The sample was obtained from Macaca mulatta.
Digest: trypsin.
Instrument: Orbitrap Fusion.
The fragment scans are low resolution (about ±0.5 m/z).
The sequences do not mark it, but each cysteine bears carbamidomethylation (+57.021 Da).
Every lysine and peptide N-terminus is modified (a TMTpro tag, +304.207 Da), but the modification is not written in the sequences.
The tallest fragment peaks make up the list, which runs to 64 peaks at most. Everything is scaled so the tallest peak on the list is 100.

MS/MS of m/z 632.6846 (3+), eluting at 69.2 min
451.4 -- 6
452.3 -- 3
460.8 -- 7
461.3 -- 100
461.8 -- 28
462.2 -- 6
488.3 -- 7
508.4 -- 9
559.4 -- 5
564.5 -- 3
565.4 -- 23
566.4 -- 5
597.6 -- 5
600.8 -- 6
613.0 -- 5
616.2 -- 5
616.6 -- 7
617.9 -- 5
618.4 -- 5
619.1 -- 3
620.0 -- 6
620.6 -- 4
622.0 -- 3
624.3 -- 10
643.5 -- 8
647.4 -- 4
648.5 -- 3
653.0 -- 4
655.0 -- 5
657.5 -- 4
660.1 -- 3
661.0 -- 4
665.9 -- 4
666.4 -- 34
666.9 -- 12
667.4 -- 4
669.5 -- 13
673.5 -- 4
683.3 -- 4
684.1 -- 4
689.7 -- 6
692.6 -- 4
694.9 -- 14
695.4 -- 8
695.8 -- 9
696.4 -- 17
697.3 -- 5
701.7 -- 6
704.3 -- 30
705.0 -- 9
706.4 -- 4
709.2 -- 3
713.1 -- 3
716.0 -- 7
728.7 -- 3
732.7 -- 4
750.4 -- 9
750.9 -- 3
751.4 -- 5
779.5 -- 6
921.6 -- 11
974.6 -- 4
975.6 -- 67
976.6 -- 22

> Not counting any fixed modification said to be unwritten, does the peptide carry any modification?
No modifications to list.

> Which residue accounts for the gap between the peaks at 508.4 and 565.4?
For a gap of 57.0, the match is glycine (G), with residue mass 57.0.

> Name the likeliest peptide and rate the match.
LCNSPVPQMGGK
Match confidence: 99%

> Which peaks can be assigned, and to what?
- y1+, 451.4
- y6++, 461.3
- y2+, 508.4
- y8++, 559.4
- y3+, 565.4
- y3+ 13C, 566.4
- b9++, 666.4
- b10++, 694.9
- y4+, 696.4
- y4+ 13C, 697.3
- y6+, 921.6
- b6+, 975.6
- b6+ 13C, 976.6